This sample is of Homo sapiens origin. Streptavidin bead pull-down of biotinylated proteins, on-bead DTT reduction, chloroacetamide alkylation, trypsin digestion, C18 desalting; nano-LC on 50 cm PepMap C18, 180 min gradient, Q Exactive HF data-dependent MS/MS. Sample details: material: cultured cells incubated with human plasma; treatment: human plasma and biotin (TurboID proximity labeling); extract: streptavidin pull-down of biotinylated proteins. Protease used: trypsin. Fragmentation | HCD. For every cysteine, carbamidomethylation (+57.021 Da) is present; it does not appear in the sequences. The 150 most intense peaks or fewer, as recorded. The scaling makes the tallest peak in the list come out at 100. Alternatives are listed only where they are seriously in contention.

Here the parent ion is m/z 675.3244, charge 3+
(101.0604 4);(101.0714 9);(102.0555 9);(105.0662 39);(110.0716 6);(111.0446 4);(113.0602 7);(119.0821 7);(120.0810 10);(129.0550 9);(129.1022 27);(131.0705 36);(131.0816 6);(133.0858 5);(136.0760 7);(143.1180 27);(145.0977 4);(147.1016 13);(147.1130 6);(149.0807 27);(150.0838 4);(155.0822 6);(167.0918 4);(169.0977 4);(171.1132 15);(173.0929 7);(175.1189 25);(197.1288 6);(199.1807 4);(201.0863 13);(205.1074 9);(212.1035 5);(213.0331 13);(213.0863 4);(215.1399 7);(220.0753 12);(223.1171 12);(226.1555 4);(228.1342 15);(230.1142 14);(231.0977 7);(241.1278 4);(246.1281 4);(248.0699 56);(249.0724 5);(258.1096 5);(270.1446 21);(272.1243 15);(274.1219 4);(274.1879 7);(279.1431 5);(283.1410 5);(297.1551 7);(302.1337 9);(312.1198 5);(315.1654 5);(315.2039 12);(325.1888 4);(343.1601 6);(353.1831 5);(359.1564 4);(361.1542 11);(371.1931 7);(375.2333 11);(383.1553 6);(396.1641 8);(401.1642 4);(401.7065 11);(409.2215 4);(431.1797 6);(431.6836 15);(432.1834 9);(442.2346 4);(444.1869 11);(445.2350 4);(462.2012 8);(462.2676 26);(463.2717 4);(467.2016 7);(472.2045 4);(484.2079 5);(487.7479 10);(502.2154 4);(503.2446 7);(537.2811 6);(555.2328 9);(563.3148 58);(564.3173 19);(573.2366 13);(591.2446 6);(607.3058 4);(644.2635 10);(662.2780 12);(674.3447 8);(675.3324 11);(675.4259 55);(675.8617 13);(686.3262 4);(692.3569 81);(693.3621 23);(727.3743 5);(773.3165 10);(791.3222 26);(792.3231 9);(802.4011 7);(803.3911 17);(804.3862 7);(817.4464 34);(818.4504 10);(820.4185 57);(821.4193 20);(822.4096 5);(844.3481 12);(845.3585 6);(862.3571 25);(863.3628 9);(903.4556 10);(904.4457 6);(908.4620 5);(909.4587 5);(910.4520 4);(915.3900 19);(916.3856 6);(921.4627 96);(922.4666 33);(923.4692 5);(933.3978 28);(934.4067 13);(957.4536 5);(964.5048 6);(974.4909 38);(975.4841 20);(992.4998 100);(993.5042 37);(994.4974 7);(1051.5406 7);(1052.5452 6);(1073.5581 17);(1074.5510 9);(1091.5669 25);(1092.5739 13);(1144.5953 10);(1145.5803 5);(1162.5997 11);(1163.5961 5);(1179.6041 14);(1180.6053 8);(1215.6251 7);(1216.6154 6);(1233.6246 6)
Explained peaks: 175.1189 (y1 +R); 274.1879 (y2 +V); 375.2333 (y3 +T); 462.2676 (y4 +S); 563.3148 (y5 +T); 692.3569 (y6 +E); 820.4185 (y7 +Q); 921.4627 (y8 +T); 992.4998 (y9 +A); 1091.5669 (y10 +V); 1162.5997 (y11 +A); 248.0699 (b2 +SC); 361.1542 (b3 +L); 462.2012 (b4 +T); 591.2446 (b5 +E); 662.2780 (b6 +A); 791.3222 (b7 +E); 862.3571 (b8 +A); 933.3978 (b9 +A); 802.4011 (y7-H2O); 803.3911 (y7-NH3); 401.7065 (y7-H2O++); 903.4556 (y8-H2O); 974.4909 (y9-H2O); 487.7479 (y9-H2O++); 1073.5581 (y10-H2O); 537.2811 (y10-H2O++); 1144.5953 (y11-H2O); 1145.5803 (y11-NH3); 1215.6251 (y12-H2O); 444.1869 (b4-H2O); 573.2366 (b5-H2O); 773.3165 (b7-H2O); 844.3481 (b8-H2O); 915.3900 (b9-H2O); 220.0753 (a2); 143.1180 (internal-AV-CO); 145.0977 (internal-AT-CO); 155.0822 (internal-AT-H2O); 171.1132 (internal-AV); 173.0929 (internal-AT); 197.1288 (internal-LT-H2O); 201.0863 (internal-EA); 212.1035 (internal-TQ-H2O); 213.0863 (internal-TE-H2O); 215.1399 (internal-LT); 230.1142 (internal-TQ); 231.0977 (internal-TE); 246.1281 (internal-CL-CO); 258.1096 (internal-QE); 272.1243 (internal-AEA); 274.1219 (internal-CL); 302.1337 (internal-TEA); 343.1601 (internal-AEAA); 359.1564 (internal-TQE); 371.1931 (internal-EAAV); 401.1642 (internal-EAEA); 431.1797 (internal-TEAE); 101.0714 (immonium Q); 102.0555 (immonium E); 249.0724 (b2 isotope); 463.2717 (y4 isotope); 564.3173 (y5 isotope); 693.3621 (y6 isotope); 792.3231 (b7 isotope); 821.4193 (y7 isotope); 845.3585 (b8-H2O isotope); 863.3628 (b8 isotope); 916.3856 (b9-H2O isotope); 922.4666 (y8 isotope); 923.4692 (y8 2nd isotope); 934.4067 (b9 isotope); 993.5042 (y9 isotope); 1092.5739 (y10 isotope); 1163.5961 (y11 isotope)
Suggested sequence: SCLTEAEAAVATQETSTVR, confident
Mods: only the fixed ones; Chemical formula: C81H138N24O34S; Monoisotopic mass: 2022.9528 Da; Cleavages seen: 17 of 18; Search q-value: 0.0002; Protein: Low-density lipoprotein receptor (LDLR, P01130); Position in protein: 710-728